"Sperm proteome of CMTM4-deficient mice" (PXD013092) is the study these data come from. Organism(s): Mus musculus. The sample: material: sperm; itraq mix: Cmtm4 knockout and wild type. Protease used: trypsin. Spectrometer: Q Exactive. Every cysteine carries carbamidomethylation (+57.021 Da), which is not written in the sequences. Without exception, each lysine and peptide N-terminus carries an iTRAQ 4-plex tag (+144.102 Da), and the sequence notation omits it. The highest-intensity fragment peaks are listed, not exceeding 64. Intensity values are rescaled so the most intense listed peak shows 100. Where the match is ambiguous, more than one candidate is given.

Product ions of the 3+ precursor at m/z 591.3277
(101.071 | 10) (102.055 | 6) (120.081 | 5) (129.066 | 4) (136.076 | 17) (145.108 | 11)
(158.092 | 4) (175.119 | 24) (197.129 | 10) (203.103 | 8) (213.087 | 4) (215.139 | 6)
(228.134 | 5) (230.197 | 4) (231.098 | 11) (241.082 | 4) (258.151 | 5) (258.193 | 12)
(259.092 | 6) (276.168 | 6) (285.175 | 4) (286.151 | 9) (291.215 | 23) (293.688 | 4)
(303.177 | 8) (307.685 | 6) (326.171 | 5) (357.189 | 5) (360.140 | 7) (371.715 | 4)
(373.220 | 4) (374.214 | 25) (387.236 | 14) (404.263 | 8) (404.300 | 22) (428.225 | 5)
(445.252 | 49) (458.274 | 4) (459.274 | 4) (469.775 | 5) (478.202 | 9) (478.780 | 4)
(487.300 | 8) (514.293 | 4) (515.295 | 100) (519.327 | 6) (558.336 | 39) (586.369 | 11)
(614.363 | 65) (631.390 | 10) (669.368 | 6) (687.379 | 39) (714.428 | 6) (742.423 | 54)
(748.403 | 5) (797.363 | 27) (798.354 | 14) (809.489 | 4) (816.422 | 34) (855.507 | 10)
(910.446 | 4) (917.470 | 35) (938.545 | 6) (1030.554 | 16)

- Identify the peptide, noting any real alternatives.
  LEQVQLTEELAAQR (prob. 99%)

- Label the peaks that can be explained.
  515.295 -> b_3; 614.363 -> b_4; 742.423 -> b_5; 445.252 -> y_4; 558.336 -> y_5; 687.379 -> y_6; 917.470 -> y_8; 816.422 -> y_7; 374.214 -> y_3; 175.119 -> y_1; 1030.554 -> y_9; 387.236 -> b_2; 258.193 -> b_1; 231.098 -> internal TE; 145.108 -> cleaved tag; 586.369 -> a_4; 101.071 -> immonium Q; 855.507 -> b_6; 197.129 -> internal LT-H2O; 286.151 -> y_2-NH3; 303.177 -> y_2; 487.300 -> a_3; 203.103 -> internal TE-CO; 360.140 -> internal TEE; 669.368 -> y_6-H2O; 259.092 -> internal EE; 938.545 -> b_7-H2O; 102.055 -> immonium E; 714.428 -> a_5; 215.139 -> internal LT; 428.225 -> y_4-NH3; 357.189 -> y_3-NH3; 228.134 -> internal QV; 230.197 -> a_1; 213.087 -> internal TE-H2O; 241.082 -> internal EE-H2O; 158.092 -> y_1-NH3

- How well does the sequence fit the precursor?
  Theoretical m/z = 591.3272, thus error = +0.9 ppm.

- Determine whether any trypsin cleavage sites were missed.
  The peptide contains none.

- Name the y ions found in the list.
  y1, y2, y3, y4, y5, y6, y7, y8 and y9.